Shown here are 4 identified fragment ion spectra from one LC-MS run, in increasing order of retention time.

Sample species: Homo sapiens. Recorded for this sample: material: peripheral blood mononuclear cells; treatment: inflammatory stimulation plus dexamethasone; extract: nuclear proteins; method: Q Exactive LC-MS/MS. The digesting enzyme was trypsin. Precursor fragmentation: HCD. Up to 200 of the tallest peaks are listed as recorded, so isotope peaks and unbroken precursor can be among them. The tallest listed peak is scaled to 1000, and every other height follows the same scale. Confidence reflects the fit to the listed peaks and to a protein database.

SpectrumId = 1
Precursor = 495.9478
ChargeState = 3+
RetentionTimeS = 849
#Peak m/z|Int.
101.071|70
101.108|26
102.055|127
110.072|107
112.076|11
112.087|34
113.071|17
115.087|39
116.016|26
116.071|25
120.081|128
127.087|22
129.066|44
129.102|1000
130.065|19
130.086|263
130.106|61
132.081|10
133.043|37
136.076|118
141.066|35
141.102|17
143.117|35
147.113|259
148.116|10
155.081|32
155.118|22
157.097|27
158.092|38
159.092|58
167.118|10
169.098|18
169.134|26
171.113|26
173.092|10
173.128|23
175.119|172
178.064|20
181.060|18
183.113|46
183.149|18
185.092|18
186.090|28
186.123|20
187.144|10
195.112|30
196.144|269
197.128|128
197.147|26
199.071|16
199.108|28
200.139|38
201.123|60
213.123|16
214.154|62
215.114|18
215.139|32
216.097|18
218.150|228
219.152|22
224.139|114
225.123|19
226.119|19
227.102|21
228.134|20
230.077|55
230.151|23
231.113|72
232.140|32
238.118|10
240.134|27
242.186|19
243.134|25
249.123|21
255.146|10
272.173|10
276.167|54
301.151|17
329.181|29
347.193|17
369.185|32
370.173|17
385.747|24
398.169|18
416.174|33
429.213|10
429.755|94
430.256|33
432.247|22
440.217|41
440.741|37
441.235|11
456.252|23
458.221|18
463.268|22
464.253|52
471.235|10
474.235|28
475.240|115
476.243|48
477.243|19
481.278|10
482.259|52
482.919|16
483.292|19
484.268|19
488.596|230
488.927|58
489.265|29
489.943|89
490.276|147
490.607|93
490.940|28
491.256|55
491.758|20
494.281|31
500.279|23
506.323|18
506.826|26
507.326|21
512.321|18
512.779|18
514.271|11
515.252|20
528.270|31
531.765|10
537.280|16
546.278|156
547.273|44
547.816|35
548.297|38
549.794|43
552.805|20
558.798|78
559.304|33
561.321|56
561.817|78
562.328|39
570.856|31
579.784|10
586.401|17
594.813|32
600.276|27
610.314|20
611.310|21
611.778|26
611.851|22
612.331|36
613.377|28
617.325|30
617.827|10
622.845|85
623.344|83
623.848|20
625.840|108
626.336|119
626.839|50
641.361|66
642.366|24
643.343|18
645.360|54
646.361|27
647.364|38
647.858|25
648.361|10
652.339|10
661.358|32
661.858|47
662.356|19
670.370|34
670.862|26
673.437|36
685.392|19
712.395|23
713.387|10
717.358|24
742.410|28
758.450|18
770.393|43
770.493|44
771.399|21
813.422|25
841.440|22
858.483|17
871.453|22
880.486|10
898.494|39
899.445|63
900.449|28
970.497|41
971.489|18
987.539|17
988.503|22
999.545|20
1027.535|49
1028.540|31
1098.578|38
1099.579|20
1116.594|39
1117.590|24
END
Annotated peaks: 147.113 y1 +K; 218.150 y2 +A; 347.193 y3 +E; 429.755 y7++; 987.539 y8 +E; 494.281 y8++; 1116.594 y9 +E; 558.798 y9++; 622.845 y10++ +K; 670.370 b11++; 129.102 y1-H2O; 130.086 y1-NH3; 200.139 y2-H2O; 201.123 y2-NH3; 329.181 y3-H2O; 458.221 y4-H2O; 1098.578 y9-H2O; 549.794 y9-H2O++; 224.139 b2-H2O; 225.123 b2-NH3; 481.278 b4-H2O; 482.259 b4-NH3; 610.314 b5-H2O; 611.310 b5-NH3; 880.486 b7-NH3; 561.321 b9-H2O++; 625.840 b10-H2O++; 626.336 b10-NH3++; 661.358 b11-H2O++; 101.071 a1; 214.154 a2; 489.943 precursor-H2O+++; 490.276 precursor-NH3+++; 512.321 internal ELRL; 101.108 imm K; 102.055 imm E; 112.087 imm R-NH3; 130.106 y1-H2O iso1; 148.116 y1 iso1; 219.152 y2 iso1; 430.256 y7++ iso1; 490.607 precursor-NH3+++ iso1; 490.940 precursor-NH3+++ iso2; 559.304 y9++ iso1; 623.344 y10++ iso1; 623.848 y10++ iso2; 626.839 b10-NH3++ iso1; 661.858 b11-H2O++ iso1; 662.356 b11-H2O++ iso2; 1099.579 y9-H2O iso1; 1117.590 y9 iso1
Candidate: QLKEELRLEEAK 99%
Calculated monoisotopic mass: 1484.8199 Da; Precursor mass error: +1.2 ppm; Share of listed intensity explained: 44%; Observed mass: 1484.822 Da

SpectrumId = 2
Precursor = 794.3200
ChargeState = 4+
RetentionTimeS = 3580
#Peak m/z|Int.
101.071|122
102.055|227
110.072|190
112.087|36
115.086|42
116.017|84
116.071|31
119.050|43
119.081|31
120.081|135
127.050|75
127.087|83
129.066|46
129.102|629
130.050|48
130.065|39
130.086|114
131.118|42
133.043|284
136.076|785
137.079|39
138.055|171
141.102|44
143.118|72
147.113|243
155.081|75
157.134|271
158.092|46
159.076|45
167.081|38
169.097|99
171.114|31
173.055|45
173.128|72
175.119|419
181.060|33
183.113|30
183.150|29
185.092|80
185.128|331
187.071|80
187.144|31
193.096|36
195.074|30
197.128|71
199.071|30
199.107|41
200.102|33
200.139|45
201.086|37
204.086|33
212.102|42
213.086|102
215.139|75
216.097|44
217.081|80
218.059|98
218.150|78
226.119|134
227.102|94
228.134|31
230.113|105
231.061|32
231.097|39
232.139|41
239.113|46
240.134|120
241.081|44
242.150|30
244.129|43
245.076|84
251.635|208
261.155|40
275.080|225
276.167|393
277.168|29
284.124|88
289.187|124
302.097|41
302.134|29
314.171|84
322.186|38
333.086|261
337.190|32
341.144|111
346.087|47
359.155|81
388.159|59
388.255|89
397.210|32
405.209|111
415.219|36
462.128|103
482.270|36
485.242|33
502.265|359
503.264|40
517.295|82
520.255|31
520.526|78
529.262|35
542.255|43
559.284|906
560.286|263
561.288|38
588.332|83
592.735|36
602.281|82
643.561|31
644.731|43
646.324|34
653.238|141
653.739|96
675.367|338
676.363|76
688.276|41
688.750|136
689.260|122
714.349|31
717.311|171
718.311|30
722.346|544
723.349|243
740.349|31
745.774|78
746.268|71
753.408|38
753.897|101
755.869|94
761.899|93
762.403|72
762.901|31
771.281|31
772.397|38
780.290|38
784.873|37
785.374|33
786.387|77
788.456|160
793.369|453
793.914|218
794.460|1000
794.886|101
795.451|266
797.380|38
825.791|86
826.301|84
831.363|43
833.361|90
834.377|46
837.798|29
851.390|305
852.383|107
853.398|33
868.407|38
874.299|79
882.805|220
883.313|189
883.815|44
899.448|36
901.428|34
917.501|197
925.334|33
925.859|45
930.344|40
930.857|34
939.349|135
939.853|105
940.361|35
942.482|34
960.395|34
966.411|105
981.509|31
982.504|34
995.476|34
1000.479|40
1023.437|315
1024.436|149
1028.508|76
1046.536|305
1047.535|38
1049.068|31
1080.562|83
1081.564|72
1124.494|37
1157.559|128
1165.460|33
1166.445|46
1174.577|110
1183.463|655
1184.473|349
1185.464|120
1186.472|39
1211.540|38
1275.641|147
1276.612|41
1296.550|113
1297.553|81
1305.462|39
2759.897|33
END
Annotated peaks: 175.119 y1 +R; 276.167 y2 +T; 405.209 y3 +E; 502.265 y4 +P; 251.635 y4++; 559.284 y5 +G; 722.346 y6 +Y; 851.390 y7 +E; 966.411 y8 +D; 1023.437 y9 +G; 1183.463 y10 +C[+57.0215]; 1296.550 y11 +I; 244.129 b2 +KD; 602.281 b5 +KDD; 717.311 b6 +D; 359.155 b6++; 960.395 b9 +GGE; 1305.462 b12 +DDD; 653.238 b12++; 688.750 b13++ +A; 745.774 b14++ +N; 825.791 b15++ +C[+57.0215]; 882.805 b16++ +N; 939.349 b17++ +L; 158.092 y1-NH3; 485.242 y4-NH3; 542.255 y5-NH3; 1165.460 y10-H2O; 1166.445 y10-NH3; 833.361 y14-H2O++; 226.119 b2-H2O; 227.102 b2-NH3; 644.731 b12-NH3++; 874.299 b16-NH3++; 930.344 b17-H2O++; 127.087 internal GP-CO; 155.081 internal GP; 159.076 internal GE-CO; 173.055 internal DG; 187.071 internal GE; 200.139 internal NL-CO; 213.086 internal ET-H2O; 217.081 internal ED-CO; 218.059 internal C[+57.0215]G; 228.134 internal NL; 231.061 internal DD; 231.097 internal ET; 245.076 internal ED; 275.080 internal NC[+57.0215]; 284.124 internal GPE; 302.097 internal GED; 333.086 internal C[+57.0215]GD; 346.087 internal DDD; 462.128 internal C[+57.0215]GDE; 102.055 imm E; 112.087 imm R-NH3; 133.043 imm C(cam); 136.076 imm Y; 137.079 imm Y iso1; 277.168 y2 iso1; 503.264 y4 iso1; 560.286 y5 iso1; 561.288 y5 iso2; 653.739 b12++ iso1; 718.311 b6 iso1; 723.349 y6 iso1; 883.313 b16++ iso1; 883.815 b16++ iso2; 939.853 b17++ iso1; 940.361 b17++ iso2; 1024.436 y9 iso1; 1184.473 y10 iso1; 1297.553 y11 iso1
Candidate: KDKDDDGGEDDDANC[+57.0215]NLIC[+57.0215]GDEYGPETR isolated at M+1 90%
Calculated monoisotopic mass: 3172.2469 Da; Share of listed intensity explained: 50%; Observed mass: 3173.251 Da (M+1 peak)

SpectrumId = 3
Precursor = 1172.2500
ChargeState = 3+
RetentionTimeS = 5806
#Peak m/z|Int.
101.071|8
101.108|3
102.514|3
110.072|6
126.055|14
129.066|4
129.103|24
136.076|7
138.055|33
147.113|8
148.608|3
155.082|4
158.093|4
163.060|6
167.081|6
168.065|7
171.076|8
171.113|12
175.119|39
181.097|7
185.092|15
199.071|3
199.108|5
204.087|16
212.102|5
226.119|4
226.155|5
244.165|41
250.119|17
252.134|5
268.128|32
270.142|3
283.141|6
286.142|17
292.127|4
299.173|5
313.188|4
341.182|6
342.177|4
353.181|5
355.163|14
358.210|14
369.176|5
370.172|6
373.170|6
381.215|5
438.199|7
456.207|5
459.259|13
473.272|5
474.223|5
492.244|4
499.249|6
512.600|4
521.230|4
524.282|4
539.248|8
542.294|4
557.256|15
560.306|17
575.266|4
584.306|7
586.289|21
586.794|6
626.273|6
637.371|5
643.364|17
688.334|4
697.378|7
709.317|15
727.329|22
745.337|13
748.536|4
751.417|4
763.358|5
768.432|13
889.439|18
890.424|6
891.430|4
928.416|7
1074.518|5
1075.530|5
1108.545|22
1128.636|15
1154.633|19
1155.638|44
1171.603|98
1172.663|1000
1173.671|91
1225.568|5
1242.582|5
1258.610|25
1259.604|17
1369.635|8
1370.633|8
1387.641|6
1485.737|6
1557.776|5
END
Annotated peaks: 147.113 y1 +K; 244.165 y2 +P; 358.210 y3 +N; 459.259 y4 +T; 560.306 y5 +T; 889.439 y8 +SNQ; 1074.518 y10 +GQ; 586.289 y11++ +P; 1258.610 y12 +S; 1485.737 y14 +VQ; 286.142 b3 +STP; 373.170 b4 +S; 474.223 b5 +T; 763.358 b8 +STT; 129.103 y1-H2O; 226.155 y2-H2O; 341.182 y3-NH3; 542.294 y5-H2O; 1369.635 y13-NH3; 171.076 b2-H2O; 268.128 b3-H2O; 355.163 b4-H2O; 456.207 b5-H2O; 745.337 b8-H2O; 283.141 internal PGQ; 299.173 internal LGQ; 313.188 internal QLA; 370.172 internal QSPG; 499.249 internal PTATQ; 575.266 internal PSTSTT; 584.306 internal PTSLGQ; 101.071 imm Q; 101.108 imm K; 586.794 y11++ iso1; 1075.530 y10 iso1; 1259.604 y12 iso1; 1370.633 y13-NH3 iso1
Candidate: STPSTSTTPTATQPTSLGQLAVQSPGQSNQTTNPK isolated at M+1 90%
Calculated monoisotopic mass: 3512.7231 Da; Share of listed intensity explained: 19%; Observed mass: 3513.728 Da (M+1 peak)

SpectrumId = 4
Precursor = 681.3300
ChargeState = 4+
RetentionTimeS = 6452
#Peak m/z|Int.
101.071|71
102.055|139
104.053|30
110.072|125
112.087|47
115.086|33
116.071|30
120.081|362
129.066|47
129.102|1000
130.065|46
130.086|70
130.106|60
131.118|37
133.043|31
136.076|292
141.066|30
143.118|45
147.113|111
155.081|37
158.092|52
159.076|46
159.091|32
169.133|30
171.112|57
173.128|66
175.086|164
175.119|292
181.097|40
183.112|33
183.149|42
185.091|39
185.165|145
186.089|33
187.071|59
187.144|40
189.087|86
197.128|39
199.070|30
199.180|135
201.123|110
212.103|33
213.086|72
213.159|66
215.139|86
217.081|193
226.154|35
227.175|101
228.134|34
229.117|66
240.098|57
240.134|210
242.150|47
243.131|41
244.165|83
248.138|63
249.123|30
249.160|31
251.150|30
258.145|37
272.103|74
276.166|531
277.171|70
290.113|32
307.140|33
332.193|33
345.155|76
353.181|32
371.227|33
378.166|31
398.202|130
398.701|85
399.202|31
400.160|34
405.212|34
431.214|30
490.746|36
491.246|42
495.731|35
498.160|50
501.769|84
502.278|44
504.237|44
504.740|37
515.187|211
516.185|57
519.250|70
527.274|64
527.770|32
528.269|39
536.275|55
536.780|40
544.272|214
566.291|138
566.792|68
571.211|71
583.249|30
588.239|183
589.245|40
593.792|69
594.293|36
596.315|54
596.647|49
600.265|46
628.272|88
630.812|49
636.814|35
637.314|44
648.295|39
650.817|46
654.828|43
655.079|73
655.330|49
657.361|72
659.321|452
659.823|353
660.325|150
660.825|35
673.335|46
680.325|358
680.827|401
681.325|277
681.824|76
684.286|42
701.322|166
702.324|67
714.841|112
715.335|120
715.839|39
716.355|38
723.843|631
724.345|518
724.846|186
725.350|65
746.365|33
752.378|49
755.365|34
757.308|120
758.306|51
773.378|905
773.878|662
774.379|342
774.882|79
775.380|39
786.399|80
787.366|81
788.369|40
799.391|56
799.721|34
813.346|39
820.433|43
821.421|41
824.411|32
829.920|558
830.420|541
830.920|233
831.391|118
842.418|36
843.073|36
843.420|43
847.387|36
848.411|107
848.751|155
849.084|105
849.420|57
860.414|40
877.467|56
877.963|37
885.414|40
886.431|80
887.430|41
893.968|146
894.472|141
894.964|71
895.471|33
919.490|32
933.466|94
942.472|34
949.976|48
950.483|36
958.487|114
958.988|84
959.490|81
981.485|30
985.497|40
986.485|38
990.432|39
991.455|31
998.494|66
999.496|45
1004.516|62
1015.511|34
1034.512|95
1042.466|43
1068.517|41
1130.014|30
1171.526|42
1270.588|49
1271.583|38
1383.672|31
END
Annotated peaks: 175.119 y1 +R; 276.166 y2 +T; 405.212 y3 +E; 519.250 y4 +N; 648.295 y5 +E; 501.769 y8++ +VVR; 566.291 y9++ +E; 630.812 y10++ +E; 659.321 y11++ +G; 723.843 y12++ +E; 773.378 y13++ +V; 829.920 y14++ +L; 893.968 y15++ +K; 596.315 y15+++; 958.487 y16++ +E; 158.092 y1-NH3; 787.366 y6-NH3; 886.431 y7-NH3; 985.497 y8-NH3; 714.841 y12-H2O++; 715.335 y12-NH3++; 949.976 y16-NH3++; 681.325 precursor++++; 159.076 internal EG-CO; 185.165 internal LV-CO; 187.071 internal EG; 201.123 internal DI-CO; 213.159 internal LV; 229.117 internal DI; 240.134 internal EK-H2O; 258.145 internal EK; 371.227 internal IEK; 101.071 imm Q; 102.055 imm E; 104.053 imm M; 112.087 imm R-NH3; 120.081 imm F; 277.171 y2 iso1; 566.792 y9++ iso1; 596.647 y15+++ iso1; 659.823 y11++ iso1; 660.325 y11++ iso2; 660.825 y11++ iso3; 715.839 y12-NH3++ iso1; 724.345 y12++ iso1; 724.846 y12++ iso2; 725.350 y12++ iso3; 773.878 y13++ iso1; 774.379 y13++ iso2; 774.882 y13++ iso3; 788.369 y6-NH3 iso1; 830.420 y14++ iso1; 830.920 y14++ iso2; 887.430 y7-NH3 iso1; 894.472 y15++ iso1; 950.483 y16-NH3++ iso1; 958.988 y16++ iso1; 959.490 y16++ iso2
Candidate: [+42.0106]-M[+15.9949]FNQDIEKLVEGEEVVRENETR 99%
Calculated monoisotopic mass: 2721.2916 Da; Precursor mass error: -0.2 ppm; Share of listed intensity explained: 50%; Observed mass: 2721.291 Da